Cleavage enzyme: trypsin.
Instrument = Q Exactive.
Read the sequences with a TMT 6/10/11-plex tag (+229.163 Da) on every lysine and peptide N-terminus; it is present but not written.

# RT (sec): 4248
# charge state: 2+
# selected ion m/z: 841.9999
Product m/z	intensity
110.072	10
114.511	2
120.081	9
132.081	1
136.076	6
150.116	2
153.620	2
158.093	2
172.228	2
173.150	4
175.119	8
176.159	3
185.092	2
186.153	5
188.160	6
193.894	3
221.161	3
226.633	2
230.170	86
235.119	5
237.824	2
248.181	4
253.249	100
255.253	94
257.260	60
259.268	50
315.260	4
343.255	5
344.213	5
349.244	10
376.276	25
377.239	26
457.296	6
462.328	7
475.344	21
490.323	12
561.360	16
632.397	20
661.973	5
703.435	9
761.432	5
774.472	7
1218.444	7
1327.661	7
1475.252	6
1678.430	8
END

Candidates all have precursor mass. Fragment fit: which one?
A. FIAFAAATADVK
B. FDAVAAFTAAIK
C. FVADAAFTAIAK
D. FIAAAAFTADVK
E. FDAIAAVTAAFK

D; FIAAAAFTADVK.

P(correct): 99%
Identified fragments: 230.170 is tag ion; 377.239 is b1; 376.276 is y1; 475.344 is y2; 632.397 is b4; 561.360 is b3; 490.323 is b2; 349.244 is a1; 120.081 is Imm-F; 703.435 is b5; 774.472 is b6; 462.328 is a2